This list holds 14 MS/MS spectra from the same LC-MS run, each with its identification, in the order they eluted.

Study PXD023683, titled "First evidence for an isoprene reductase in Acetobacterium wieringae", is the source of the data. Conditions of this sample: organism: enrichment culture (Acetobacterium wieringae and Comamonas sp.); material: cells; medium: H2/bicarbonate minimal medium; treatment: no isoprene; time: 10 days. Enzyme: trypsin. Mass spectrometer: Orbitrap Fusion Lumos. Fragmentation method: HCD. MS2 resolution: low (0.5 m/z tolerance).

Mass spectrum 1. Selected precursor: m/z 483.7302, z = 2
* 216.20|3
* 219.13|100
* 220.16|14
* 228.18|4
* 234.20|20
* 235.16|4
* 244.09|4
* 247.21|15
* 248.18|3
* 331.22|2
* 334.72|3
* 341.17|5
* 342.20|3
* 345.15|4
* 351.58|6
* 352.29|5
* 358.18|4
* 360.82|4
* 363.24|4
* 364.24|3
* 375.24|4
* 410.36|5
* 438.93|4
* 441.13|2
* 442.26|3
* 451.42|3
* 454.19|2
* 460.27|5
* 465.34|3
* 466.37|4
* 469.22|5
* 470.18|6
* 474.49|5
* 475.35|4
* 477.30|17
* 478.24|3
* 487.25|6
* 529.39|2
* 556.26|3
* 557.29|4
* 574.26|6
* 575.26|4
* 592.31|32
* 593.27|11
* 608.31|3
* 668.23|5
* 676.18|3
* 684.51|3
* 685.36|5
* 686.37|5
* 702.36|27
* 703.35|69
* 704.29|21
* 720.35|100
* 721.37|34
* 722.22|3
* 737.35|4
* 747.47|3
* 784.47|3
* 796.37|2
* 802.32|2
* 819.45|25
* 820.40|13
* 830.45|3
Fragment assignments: 234.20 (y2 +SK), 363.24 (y3 +E), 477.30 (y4 +N), 592.31 (y5 +D), 720.35 (y6 +Q), 819.45 (y7 +V), 247.21 (b2 +FV), 375.24 (b3 +Q), 820.40 (b7), 216.20 (y2-H2O), 460.27 (y4-NH3), 574.26 (y5-H2O), 702.36 (y6-H2O), 703.35 (y6-NH3), 358.18 (b3-NH3), 219.13 (a2), 478.24 (y4 isotope), 593.27 (y5 isotope), 704.29 (y6-NH3 isotope), 721.37 (y6 isotope)
What it could be:
  FVQDNESK 99%
Formula: C41H63N11O16 | Measured neutral mass: 965.446 Da | Stretches of unproven order: none

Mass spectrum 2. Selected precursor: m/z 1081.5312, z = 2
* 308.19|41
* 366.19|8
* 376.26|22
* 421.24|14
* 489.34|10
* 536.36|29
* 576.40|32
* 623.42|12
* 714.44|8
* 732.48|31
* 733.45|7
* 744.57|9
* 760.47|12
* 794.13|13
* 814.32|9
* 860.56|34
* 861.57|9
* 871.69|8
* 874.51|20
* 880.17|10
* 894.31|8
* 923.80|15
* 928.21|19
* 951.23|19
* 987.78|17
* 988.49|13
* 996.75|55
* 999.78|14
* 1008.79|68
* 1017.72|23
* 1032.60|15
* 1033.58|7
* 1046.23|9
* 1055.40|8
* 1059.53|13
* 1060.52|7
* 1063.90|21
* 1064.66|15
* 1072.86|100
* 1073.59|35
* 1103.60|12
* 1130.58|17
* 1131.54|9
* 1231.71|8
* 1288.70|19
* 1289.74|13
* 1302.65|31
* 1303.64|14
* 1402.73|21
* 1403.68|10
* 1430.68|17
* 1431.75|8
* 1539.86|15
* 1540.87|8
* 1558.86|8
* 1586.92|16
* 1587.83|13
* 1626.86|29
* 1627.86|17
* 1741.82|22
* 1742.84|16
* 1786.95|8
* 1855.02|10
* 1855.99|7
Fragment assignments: 376.26 (y3 +NDK), 489.34 (y4 +I), 576.40 (y5 +S), 732.48 (y7 +GV), 860.56 (y8 +K), 1032.60 (y10 +GD), 1103.60 (y11 +A), 1231.71 (y13 +GA), 1288.70 (y14 +G), 1402.73 (y15 +N), 1539.86 (y16 +H), 1626.86 (y17 +S), 1741.82 (y18 +D), 871.69 (y18(2+)), 1855.02 (y19 +L), 928.21 (y19(2+)), 996.75 (y20(2+) +H), 1046.23 (y21(2+) +V), 308.19 (b3 +AVH), 421.24 (b4 +L), 536.36 (b5 +D), 623.42 (b6 +S), 760.47 (b7 +H), 874.51 (b8 +N), 988.49 (b10 +GG), 1059.53 (b11 +A), 1130.58 (b12 +A), 1302.65 (b14 +GD), 1430.68 (b15 +K), 744.57 (b16(2+) +G), 1586.92 (b17 +V), 794.13 (b17(2+)), 1786.95 (b19 +SI), 894.31 (b19(2+)), 951.23 (b20(2+) +N), 1008.79 (b21(2+) +D), 714.44 (y7-H2O), 987.78 (y20-H2O(2+)), 1558.86 (a17), 1072.86 (parent-H2O(2+)), 733.45 (y7 isotope), 861.57 (y8 isotope), 1033.58 (y10 isotope), 1060.52 (b11 isotope), 1131.54 (b12 isotope), 1289.74 (y14 isotope), 1303.64 (b14 isotope), 1403.68 (y15 isotope), 1431.75 (b15 isotope), 1540.87 (y16 isotope), 1587.83 (b17 isotope), 1627.86 (y17 isotope), 1742.84 (y18 isotope), 1855.99 (y19 isotope)
What it could be:
  AVHLDSHNGGAAGDKGVSINDK 99%
Formula: C89H144N30O33 | Measured neutral mass: 2161.048 Da | Stretches of unproven order: G13-D14

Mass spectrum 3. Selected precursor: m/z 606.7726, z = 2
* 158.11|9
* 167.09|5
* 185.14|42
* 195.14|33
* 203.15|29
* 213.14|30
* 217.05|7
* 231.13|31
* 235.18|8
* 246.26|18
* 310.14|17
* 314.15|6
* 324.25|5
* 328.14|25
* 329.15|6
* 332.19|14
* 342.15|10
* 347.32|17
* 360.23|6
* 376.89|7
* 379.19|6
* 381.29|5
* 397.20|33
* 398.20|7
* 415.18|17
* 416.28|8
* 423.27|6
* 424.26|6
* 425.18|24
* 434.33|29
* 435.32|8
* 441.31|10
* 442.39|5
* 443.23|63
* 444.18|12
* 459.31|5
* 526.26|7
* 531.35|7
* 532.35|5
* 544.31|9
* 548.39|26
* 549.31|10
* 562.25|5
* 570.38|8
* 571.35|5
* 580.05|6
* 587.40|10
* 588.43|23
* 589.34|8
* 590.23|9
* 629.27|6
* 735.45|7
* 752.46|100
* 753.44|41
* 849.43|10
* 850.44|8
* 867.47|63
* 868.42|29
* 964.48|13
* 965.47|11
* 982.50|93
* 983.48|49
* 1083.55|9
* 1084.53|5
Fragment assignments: 246.26 (y2 +VK), 347.32 (y3 +T), 434.33 (y4 +S), 548.39 (y5 +N), 752.46 (y7 +FG), 376.89 (y7(2+)), 867.47 (y8 +D), 982.50 (y9 +D), 1083.55 (y10 +T), 231.13 (b2 +ET), 531.35 (y5-NH3), 587.40 (y6-H2O), 588.43 (y6-NH3), 735.45 (y7-NH3), 964.48 (y9-H2O), 213.14 (b2-H2O), 328.14 (b3-H2O), 443.23 (b4-H2O), 590.23 (b5-H2O), 203.15 (a2), 849.43 (y8-H2O or b8-NH3), 435.32 (y4 isotope), 444.18 (b4-H2O isotope), 549.31 (y5 isotope), 589.34 (y6-NH3 isotope), 753.44 (y7 isotope), 868.42 (y8 isotope), 983.48 (y9 isotope), 1084.53 (y10 isotope)
What it could be:
  ETDDFGNSTVK 99%
Formula: C50H77N13O22 | Measured neutral mass: 1211.531 Da | Stretches of unproven order: F5-G6, V10-K11

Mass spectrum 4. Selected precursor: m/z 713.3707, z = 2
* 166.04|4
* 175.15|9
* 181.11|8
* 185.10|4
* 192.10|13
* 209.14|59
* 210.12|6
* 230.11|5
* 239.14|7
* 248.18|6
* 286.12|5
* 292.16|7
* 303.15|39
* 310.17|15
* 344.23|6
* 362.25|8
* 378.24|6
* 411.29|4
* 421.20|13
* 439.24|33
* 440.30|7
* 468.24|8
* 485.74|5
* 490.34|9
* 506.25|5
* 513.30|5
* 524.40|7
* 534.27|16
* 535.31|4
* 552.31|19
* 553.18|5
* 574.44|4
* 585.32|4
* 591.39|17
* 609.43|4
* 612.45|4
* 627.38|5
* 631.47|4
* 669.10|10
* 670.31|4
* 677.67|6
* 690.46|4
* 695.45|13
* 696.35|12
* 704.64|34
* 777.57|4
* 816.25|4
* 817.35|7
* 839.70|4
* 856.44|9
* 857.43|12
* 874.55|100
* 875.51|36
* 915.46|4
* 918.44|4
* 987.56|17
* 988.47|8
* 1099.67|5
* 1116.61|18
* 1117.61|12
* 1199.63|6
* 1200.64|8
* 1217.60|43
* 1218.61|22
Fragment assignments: 248.18 (y2 +TK), 362.25 (y3 +N), 490.34 (y4 +Q), 591.39 (y5 +T), 690.46 (y6 +V), 777.57 (y7 +S), 874.55 (y8 +P), 987.56 (y9 +I), 1116.61 (y10 +E), 1217.60 (y11 +T), 609.43 (y11(2+)), 209.14 (b2 +AH), 310.17 (b3 +T), 439.24 (b4 +E), 552.31 (b5 +I), 230.11 (y2-H2O), 344.23 (y3-H2O), 856.44 (y8-H2O), 857.43 (y8-NH3), 1099.67 (y10-NH3), 1199.63 (y11-H2O), 1200.64 (y11-NH3), 669.10 (y12-H2O(2+)), 192.10 (b2-NH3), 292.16 (b3-H2O), 421.20 (b4-H2O), 534.27 (b5-H2O), 817.35 (b8-H2O), 918.44 (b9-H2O), 181.11 (a2), 411.29 (a4), 524.40 (a5), 704.64 (parent-H2O(2+)), 440.30 (b4 isotope), 553.18 (b5 isotope), 875.51 (y8 isotope), 988.47 (y9 isotope), 1117.61 (y10 isotope), 1218.61 (y11 isotope)
What it could be:
  AHTEIPSVTQNTK 99%
Formula: C60H100N18O22 | Measured neutral mass: 1424.727 Da | Stretches of unproven order: A1-H2, T12-K13

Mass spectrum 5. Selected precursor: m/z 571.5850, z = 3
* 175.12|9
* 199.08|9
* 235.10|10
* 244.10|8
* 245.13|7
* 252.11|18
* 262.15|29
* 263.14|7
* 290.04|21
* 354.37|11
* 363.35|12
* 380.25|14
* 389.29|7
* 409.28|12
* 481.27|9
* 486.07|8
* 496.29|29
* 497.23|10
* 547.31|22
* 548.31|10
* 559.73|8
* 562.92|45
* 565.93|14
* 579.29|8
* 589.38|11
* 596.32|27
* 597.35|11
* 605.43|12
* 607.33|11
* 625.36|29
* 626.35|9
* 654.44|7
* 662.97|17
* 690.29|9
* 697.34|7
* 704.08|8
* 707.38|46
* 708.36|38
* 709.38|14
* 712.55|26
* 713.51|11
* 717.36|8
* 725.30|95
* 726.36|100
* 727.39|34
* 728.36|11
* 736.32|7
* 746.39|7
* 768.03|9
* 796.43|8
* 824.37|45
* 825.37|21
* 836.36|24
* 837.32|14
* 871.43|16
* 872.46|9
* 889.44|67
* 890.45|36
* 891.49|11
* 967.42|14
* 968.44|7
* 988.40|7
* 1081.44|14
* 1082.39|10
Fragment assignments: 262.15 (y2 +DK), 409.28 (y3 +F), 496.29 (y4 +S), 625.36 (y5 +E), 726.36 (y6 +T), 889.44 (y7 +Y), 988.40 (y8 +V), 559.73 (y9(2+) +E), 252.11 (b2 +NH), 380.25 (b3 +Q), 481.27 (b4 +T), 596.32 (b5 +D), 725.30 (b6 +E), 363.35 (b6(2+)), 824.37 (b7 +V), 607.33 (y5-H2O), 871.43 (y7-H2O), 235.10 (b2-NH3), 707.38 (b6-H2O), 717.36 (b12-H2O(2+)), 697.34 (a6), 565.93 (parent-H2O(3+)), 497.23 (y4 isotope), 597.35 (b5 isotope), 626.35 (y5 isotope), 727.39 (y6 isotope), 825.37 (b7 isotope), 872.46 (y7-H2O isotope), 890.45 (y7 isotope)
What it could be:
  NHQTDEVYTESFDK 99%
Formula: C73H105N19O29 | Measured neutral mass: 1711.733 Da | Stretches of unproven order: N1-H2, D13-K14

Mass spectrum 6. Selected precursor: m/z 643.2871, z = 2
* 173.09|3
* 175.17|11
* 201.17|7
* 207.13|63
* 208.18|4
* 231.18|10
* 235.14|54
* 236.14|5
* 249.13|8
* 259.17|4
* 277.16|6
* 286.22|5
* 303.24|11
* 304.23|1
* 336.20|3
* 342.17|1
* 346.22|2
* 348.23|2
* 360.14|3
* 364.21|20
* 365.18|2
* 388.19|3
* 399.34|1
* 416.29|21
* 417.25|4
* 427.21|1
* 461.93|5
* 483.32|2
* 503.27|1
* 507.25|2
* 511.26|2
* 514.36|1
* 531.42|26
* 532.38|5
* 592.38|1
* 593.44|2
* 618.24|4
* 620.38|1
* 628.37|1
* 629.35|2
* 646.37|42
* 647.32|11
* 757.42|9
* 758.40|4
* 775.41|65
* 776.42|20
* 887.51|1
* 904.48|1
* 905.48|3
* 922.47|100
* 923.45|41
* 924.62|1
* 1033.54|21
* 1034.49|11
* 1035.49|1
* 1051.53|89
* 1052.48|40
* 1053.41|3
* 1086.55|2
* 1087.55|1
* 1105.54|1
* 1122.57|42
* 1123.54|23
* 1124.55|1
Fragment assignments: 175.17 (y1 +R), 303.24 (y2 +Q), 416.29 (y3 +I), 531.42 (y4 +D), 646.37 (y5 +D), 775.41 (y6 +E), 388.19 (y6(2+)), 922.47 (y7 +F), 461.93 (y7(2+)), 1051.53 (y8 +E), 1122.57 (y9 +A), 235.14 (b2 +YA), 364.21 (b3 +E), 286.22 (y2-NH3), 629.35 (y5-NH3), 757.42 (y6-H2O), 905.48 (y7-NH3), 1033.54 (y8-H2O), 207.13 (a2), 336.20 (a3), 483.32 (a4), 365.18 (b3 isotope), 417.25 (y3 isotope), 532.38 (y4 isotope), 647.32 (y5 isotope), 776.42 (y6 isotope), 923.45 (y7 isotope), 1052.48 (y8 isotope), 1123.54 (y9 isotope)
What it could be:
  YAEFEDDIQR 99%
Formula: C56H80N14O21 | Measured neutral mass: 1284.560 Da | Stretches of unproven order: none

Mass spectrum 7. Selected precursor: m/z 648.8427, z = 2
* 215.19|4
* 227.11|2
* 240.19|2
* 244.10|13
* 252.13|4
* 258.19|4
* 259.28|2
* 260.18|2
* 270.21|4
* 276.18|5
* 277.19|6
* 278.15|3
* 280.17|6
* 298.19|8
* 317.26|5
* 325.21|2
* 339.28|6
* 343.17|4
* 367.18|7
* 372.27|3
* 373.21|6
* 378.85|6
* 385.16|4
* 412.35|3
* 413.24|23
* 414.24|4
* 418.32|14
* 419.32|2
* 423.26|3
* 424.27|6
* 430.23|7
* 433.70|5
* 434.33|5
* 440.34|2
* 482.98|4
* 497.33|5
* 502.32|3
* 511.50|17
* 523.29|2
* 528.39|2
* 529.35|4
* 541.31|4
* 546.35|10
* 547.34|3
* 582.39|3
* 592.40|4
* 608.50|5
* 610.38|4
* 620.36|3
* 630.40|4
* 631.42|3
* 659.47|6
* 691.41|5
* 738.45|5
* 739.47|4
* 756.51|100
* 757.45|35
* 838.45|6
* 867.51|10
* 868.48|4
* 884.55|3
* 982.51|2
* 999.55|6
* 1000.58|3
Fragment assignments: 317.26 (y3 +GIK), 418.32 (y4 +T), 546.35 (y5 +Q), 659.47 (y6 +L), 756.51 (y7 +P), 884.55 (y8 +Q), 999.55 (y9 +D), 298.19 (b3 +(-17.03)-QSV), 413.24 (b4 +D), 541.31 (b5 +Q), 528.39 (y5-H2O), 529.35 (y5-NH3), 738.45 (y7-H2O), 867.51 (y8-NH3), 280.17 (b3-H2O), 523.29 (b5-H2O), 620.36 (b6-H2O), 270.21 (a3), 385.16 (a4), 414.24 (b4 isotope), 419.32 (y4 isotope), 547.34 (y5 isotope), 757.45 (y7 isotope), 868.48 (y8-NH3 isotope), 1000.58 (y9 isotope)
What it could be:
  (-17.03)-QSVDQPLQTGIK 99%
Formula: C56H93N15O20 | Measured neutral mass: 1295.671 Da | Stretches of unproven order: Q1-V3, G10-K12

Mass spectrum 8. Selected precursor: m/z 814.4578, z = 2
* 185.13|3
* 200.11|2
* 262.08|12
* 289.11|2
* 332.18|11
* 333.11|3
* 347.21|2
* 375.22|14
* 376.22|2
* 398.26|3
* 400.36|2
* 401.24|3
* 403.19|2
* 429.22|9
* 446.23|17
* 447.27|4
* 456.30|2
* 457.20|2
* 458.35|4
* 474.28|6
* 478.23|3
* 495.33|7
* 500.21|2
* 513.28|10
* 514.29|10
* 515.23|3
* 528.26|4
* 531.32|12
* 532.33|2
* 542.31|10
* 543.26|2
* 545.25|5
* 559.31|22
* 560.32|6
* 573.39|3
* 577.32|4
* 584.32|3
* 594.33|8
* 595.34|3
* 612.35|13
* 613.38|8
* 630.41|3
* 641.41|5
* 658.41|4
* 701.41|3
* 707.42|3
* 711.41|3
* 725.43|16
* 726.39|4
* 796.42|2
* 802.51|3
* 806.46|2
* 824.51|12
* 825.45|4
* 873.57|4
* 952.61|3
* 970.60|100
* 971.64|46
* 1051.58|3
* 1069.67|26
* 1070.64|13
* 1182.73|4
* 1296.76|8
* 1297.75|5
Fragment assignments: 458.35 (y4), 573.39 (y5 +D), 701.41 (y6 +Q), 802.51 (y7 +T), 873.57 (y8 +A), 970.60 (y9 +P), 1069.67 (y10 +V), 1182.73 (y11 +L), 1296.76 (y12 +N), 185.13 (b2 +AI), 332.18 (b3 +M(+15.99)), 446.23 (b4 +N), 559.31 (b5 +L), 658.41 (b6 +V), 952.61 (y9-H2O), 1051.58 (y10-H2O), 429.22 (b4-NH3), 542.31 (b5-NH3), 641.41 (b6-NH3), 531.32 (a5), 630.41 (a6), 447.27 (b4 isotope), 543.26 (b5-NH3 isotope), 560.32 (b5 isotope), 971.64 (y9 isotope), 1070.64 (y10 isotope), 1297.75 (y12 isotope)
What it could be:
  AIM(+15.99)NLVPATQDVIVK 99%
Formula: C72H126N18O22S | Measured neutral mass: 1626.901 Da | Stretches of unproven order: A1-I2, V12-K15

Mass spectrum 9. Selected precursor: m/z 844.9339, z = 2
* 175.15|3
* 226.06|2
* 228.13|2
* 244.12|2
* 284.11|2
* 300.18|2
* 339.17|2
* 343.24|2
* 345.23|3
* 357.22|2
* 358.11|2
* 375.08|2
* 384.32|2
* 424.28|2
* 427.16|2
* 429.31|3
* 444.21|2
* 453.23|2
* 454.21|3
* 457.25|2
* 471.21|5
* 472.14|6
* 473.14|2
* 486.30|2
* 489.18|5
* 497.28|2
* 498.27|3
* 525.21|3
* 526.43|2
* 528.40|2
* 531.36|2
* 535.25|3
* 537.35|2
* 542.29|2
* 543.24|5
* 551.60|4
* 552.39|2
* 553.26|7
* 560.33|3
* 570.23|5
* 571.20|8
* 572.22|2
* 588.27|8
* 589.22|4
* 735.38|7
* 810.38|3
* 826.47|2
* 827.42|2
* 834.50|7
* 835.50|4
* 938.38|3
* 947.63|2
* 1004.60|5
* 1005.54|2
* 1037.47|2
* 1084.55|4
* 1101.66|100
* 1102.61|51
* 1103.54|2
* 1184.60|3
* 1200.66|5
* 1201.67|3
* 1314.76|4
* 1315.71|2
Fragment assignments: 175.15 (y1 +R), 345.23 (y3 +AV), 531.36 (y5 +GE), 735.38 (y7 +GF), 834.50 (y8 +V), 1004.60 (y10 +GI), 1101.66 (y11 +P), 1200.66 (y12 +V), 1314.76 (y13 +N), 489.18 (b5), 588.27 (b6 +V), 457.25 (y4-NH3), 1084.55 (y11-NH3), 228.13 (b3-H2O), 357.22 (b4-H2O), 471.21 (b5-H2O), 472.14 (b5-NH3), 570.23 (b6-H2O), 571.20 (b6-NH3), 560.33 (a6), 473.14 (b5-NH3 isotope), 572.22 (b6-NH3 isotope), 589.22 (b6 isotope), 835.50 (y8 isotope), 1005.54 (y10 isotope), 1102.61 (y11 isotope), 1201.67 (y12 isotope), 1315.71 (y13 isotope)
What it could be:
  SGTENVPGIVGFGEAVR 99%
Formula: C73H117N21O25 | Measured neutral mass: 1687.853 Da | Stretches of unproven order: S1-E4, G8-I9, G11-F12, G13-E14, A15-V16

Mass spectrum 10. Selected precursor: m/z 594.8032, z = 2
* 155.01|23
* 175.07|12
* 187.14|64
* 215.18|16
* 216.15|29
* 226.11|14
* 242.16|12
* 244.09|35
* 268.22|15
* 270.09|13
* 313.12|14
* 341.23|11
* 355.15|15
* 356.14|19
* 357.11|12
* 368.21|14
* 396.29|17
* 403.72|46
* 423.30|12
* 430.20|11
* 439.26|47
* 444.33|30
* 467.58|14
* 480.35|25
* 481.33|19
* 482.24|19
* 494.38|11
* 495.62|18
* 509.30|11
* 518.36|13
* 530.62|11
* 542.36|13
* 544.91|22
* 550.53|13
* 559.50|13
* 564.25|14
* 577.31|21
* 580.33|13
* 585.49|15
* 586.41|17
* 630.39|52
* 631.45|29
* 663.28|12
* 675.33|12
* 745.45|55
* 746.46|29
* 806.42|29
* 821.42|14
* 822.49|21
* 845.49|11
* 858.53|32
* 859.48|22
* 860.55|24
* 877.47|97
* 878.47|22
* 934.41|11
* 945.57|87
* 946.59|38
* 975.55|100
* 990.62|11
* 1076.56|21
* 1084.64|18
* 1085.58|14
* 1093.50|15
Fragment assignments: 175.07 (y1 +R), 444.33 (y4 +GVL), 630.39 (y5 +W), 745.45 (y6 +D), 858.53 (y7 +L), 945.57 (y8 +S), 244.09 (b2 +NE), 226.11 (b2-H2O), 313.12 (b3-H2O), 216.15 (a2), 746.46 (y6 isotope), 859.48 (y7 isotope), 946.59 (y8 isotope)
What it could be:
  NESLDWGVLR 99%
Formula: C52H81N15O17 | Measured neutral mass: 1187.592 Da | Stretches of unproven order: N1-E2, G7-L9

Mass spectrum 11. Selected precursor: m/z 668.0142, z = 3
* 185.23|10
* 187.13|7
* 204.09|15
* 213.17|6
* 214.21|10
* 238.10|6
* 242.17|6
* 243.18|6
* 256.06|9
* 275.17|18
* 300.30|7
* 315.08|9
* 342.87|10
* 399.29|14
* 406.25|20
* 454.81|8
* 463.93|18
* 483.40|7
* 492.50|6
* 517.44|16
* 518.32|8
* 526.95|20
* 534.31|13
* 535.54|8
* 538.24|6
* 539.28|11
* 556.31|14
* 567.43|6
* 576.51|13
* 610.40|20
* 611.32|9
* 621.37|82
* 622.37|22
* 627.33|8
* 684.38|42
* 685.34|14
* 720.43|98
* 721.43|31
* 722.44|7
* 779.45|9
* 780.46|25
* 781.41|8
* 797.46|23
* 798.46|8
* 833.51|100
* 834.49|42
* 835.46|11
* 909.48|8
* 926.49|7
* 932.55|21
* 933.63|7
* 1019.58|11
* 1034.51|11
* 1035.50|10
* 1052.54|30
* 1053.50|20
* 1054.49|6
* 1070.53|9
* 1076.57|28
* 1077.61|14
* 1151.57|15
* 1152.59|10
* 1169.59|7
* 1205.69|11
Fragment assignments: 204.09 (y2 +GK), 275.17 (y3 +A), 406.25 (y4 +M), 534.31 (y5 +Q), 621.37 (y6 +S), 720.43 (y7 +V), 833.51 (y8 +I), 932.55 (y9 +V), 1019.58 (y10 +S), 1076.57 (y11 +G), 1205.69 (y12 +E), 242.17 (b2 +QI), 556.31 (b5 +AEN), 627.33 (b6 +A), 684.38 (b7 +G), 342.87 (b7(2+)), 797.46 (b8 +L), 399.29 (b8(2+)), 926.49 (b9 +E), 463.93 (b9(2+)), 492.50 (b10(2+) +G), 1070.53 (b11 +S), 1169.59 (b12 +V), 187.13 (y2-NH3), 538.24 (b5-H2O), 610.40 (b6-NH3), 779.45 (b8-H2O), 780.46 (b8-NH3), 909.48 (b9-NH3), 483.40 (b10-H2O(2+)), 1052.54 (b11-H2O), 526.95 (b11-H2O(2+)), 1151.57 (b12-H2O), 576.51 (b12-H2O(2+)), 214.21 (a2), 539.28 (b5-NH3 or y11(2+)), 611.32 (b6-NH3 isotope), 622.37 (y6 isotope), 685.34 (b7 isotope), 721.43 (y7 isotope), 781.41 (b8-NH3 isotope), 798.46 (b8 isotope), 834.49 (y8 isotope), 933.63 (y9 isotope), 1053.50 (b11-H2O isotope), 1077.61 (y11 isotope), 1152.59 (b12-H2O isotope)
What it could be:
  QIAENAGLEGSVIVSQMAGK 99%
Formula: C84H144N24O30S | Measured neutral mass: 2001.021 Da | Stretches of unproven order: Q1-I2, A3-N5, G19-K20

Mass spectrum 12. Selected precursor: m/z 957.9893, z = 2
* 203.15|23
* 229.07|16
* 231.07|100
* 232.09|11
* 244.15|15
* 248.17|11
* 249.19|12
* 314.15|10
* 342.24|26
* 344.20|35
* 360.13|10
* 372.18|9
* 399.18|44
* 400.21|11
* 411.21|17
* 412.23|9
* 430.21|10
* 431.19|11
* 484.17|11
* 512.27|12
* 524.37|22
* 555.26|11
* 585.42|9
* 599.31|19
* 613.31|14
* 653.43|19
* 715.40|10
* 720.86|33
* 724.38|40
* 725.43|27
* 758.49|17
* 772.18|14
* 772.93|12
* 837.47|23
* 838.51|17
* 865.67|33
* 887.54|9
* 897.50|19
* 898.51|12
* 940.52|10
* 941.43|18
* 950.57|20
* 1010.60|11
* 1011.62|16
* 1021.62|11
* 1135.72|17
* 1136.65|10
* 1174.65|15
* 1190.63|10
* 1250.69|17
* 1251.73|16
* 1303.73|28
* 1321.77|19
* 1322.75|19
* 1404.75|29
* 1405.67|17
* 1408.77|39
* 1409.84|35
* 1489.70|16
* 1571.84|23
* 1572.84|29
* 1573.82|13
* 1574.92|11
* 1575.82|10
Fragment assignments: 248.17 (y2 +TK), 411.21 (y3 +Y), 524.37 (y4 +L), 653.43 (y5 +E), 724.38 (y6 +A), 837.47 (y7 +I), 950.57 (y8 +L), 1021.62 (y9 +A), 1135.72 (y10 +N), 1250.69 (y11 +D), 1321.77 (y12 +A), 1408.77 (y13 +S), 1571.84 (y14 +Y), 231.07 (b2 +TE), 344.20 (b3 +I), 1303.73 (y12-H2O), 1174.65 (b11-NH3), 203.15 (a2), 1136.65 (y10 isotope), 1251.73 (y11 isotope), 1322.75 (y12 isotope), 1409.84 (y13 isotope)
What it could be:
  TEIYSADNALIAELYTK 99%
Formula: C86H135N19O30 | Measured neutral mass: 1913.964 Da | Stretches of unproven order: T1-E2, T16-K17

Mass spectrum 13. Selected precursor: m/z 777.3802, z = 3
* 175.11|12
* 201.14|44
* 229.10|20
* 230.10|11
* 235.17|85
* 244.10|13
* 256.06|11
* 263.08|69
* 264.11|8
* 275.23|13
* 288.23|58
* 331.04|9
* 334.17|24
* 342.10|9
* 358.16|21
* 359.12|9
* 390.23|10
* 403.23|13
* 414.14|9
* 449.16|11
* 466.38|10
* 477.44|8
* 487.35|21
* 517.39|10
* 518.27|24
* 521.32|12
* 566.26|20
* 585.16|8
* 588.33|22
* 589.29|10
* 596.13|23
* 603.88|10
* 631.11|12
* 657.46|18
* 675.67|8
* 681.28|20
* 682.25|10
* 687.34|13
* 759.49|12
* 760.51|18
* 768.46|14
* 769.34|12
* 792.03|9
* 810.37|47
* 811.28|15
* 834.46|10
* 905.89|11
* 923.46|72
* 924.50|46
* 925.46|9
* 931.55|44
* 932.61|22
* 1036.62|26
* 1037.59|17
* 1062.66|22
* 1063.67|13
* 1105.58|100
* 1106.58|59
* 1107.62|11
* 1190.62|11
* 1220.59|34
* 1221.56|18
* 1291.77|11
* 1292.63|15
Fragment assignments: 275.23 (y2 +KK), 390.23 (y3 +D), 487.35 (y4 +P), 588.33 (y5 +T), 687.34 (y6 +V), 834.46 (y7 +F), 931.55 (y8 +P), 466.38 (y8(2+)), 1062.66 (y9 +M), 229.10 (b2 +DL), 358.16 (b3 +E), 521.32 (b4 +Y), 201.14 (a2), 589.29 (y5 isotope), 932.61 (y8 isotope), 1063.67 (y9 isotope)
What it could be:
  DLEYVEYDQLMPFVTPDKK 99%
Formula: C107H160N22O34S | Measured neutral mass: 2329.119 Da | Stretches of unproven order: D1-L2, V5-L10

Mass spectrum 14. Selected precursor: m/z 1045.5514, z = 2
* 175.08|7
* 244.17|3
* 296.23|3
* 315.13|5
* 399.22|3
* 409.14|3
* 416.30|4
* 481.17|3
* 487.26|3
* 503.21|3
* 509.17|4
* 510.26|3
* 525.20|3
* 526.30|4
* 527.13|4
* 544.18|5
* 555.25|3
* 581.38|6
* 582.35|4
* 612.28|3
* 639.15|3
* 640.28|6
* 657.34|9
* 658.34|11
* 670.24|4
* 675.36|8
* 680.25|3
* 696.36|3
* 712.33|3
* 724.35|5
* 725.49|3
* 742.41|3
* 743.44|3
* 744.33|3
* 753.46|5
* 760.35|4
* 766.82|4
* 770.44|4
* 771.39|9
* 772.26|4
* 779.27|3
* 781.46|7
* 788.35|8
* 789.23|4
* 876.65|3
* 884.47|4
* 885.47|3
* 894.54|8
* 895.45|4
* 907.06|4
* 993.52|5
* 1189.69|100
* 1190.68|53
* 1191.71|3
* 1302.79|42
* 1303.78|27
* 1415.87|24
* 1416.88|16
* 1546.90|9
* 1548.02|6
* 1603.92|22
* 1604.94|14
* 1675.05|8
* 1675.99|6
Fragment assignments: 175.08 (y1 +R), 581.38 (y4 +YQD), 680.25 (y5 +V), 781.46 (y6 +T), 894.54 (y7 +I), 993.52 (y8 +V), 1189.69 (y10 +PV), 1302.79 (y11 +I), 1415.87 (y12 +I), 1546.90 (y13 +M), 1603.92 (y14 +G), 1675.05 (y15 +A), 416.30 (b4), 487.26 (b5 +A), 544.18 (b6 +G), 675.36 (b7 +M), 788.35 (b8 +I), 399.22 (b4-NH3), 526.30 (b6-H2O), 657.34 (b7-H2O), 658.34 (b7-NH3), 770.44 (b8-H2O), 771.39 (b8-NH3), 884.47 (b9-NH3), 760.35 (a8), 772.26 (b8-NH3 isotope), 789.23 (b8 isotope), 895.45 (y7 isotope), 1190.68 (y10 isotope), 1303.78 (y11 isotope), 1416.88 (y12 isotope), 1548.02 (y13 isotope), 1604.94 (y14 isotope), 1675.99 (y15 isotope)
What it could be:
  TANEAGMIIPVVITVYQDR 99%
Formula: C92H152N24O29S | Measured neutral mass: 2089.088 Da | Stretches of unproven order: T1-E4, P10-V11, Y16-D18